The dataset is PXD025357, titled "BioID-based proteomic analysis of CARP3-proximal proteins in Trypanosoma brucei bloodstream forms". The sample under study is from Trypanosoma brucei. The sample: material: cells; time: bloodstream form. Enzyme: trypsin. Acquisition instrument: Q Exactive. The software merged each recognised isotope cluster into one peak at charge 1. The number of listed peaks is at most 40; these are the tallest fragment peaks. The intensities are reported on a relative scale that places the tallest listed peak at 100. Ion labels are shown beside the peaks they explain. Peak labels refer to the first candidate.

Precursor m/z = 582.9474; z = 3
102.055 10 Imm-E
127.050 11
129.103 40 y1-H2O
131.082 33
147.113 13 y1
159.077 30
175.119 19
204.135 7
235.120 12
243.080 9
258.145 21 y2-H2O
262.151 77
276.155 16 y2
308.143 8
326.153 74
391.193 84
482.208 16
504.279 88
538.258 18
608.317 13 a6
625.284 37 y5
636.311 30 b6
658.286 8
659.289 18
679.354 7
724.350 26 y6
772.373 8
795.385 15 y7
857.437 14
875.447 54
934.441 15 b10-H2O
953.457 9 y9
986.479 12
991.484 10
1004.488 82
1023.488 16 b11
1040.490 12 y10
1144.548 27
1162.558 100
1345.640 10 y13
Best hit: GDTKPHASGTAVSFDEK
Chance of being right: 99%
Modified residues: none; Formula: C74H115N21O28; Precursor error: -1.0 ppm; Share of listed intensity explained: 26%; Cleavages seen: 9 of 16; Observed mass: 1745.820 Da